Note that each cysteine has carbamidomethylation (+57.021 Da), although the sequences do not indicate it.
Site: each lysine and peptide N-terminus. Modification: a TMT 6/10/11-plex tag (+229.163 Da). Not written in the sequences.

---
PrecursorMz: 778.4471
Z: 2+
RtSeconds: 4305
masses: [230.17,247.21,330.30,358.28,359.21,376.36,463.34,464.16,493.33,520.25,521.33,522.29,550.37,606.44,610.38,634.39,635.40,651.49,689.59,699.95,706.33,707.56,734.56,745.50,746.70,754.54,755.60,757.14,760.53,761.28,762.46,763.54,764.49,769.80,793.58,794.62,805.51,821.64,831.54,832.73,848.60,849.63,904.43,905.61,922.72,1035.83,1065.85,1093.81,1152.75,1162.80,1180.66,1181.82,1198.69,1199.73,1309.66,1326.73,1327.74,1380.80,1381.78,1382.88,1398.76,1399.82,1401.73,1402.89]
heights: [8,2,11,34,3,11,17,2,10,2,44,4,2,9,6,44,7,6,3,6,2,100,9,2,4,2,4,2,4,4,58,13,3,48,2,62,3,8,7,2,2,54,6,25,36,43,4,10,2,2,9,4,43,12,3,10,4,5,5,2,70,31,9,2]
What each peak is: 376.36 is y1 | 463.34 is y2 | 610.38 is y3 | 707.56 is y4 | 794.62 is y5 | 922.72 is y6 | 1035.83 is y7 | 1198.69 is y8 | 358.28 is b1 | 521.33 is b2 | 634.39 is b3 | 762.46 is b4 | 849.63 is b5 | 1093.81 is b7 | 1180.66 is b8 | 689.59 is y4-H2O | 904.43 is y6-H2O | 905.61 is y6-NH3 | 745.50 is b4-NH3 | 831.54 is b5-H2O | 330.30 is a1 | 493.33 is a2 | 606.44 is a3 | 734.56 is a4 | 821.64 is a5 | 769.80 is prec-H2O 2+ | 359.21 is b1 13C | 464.16 is y2 13C | 522.29 is b2 13C | 635.40 is b3 13C | 763.54 is b4 13C | 832.73 is b5-H2O 13C | 1181.82 is b8 13C | 1199.73 is y8 13C
ID: QYLQSPFSK
Probability correct: 99%
Close rivals: none in contention
Modified residues: only the fixed ones | Precursor mass error: -1.0 ppm | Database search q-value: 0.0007 | Protein: Protein LEG1 homolog (LEG1, Q6P5S2) | Position in protein: 191-199 | Taxon: Homo sapiens | Specificity: one end was not made by the enzyme | Order not shown by the fragments: none

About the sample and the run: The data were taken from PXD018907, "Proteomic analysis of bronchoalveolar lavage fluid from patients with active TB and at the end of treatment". The sample material stems from Homo sapiens. The sample: material: bronchoalveolar lavage fluid supernatant; mixed groups: active TB pretreatment and end of treatment in one TMT set; extract: albumin and IgG depleted, C18 StageTip fractionated peptides; fraction: fraction 8. Proteolysis was carried out with trypsin. Spectra were acquired by CID fragmentation; the instrument was Orbitrap Fusion Lumos. MS2 resolution: low (0.5 m/z tolerance).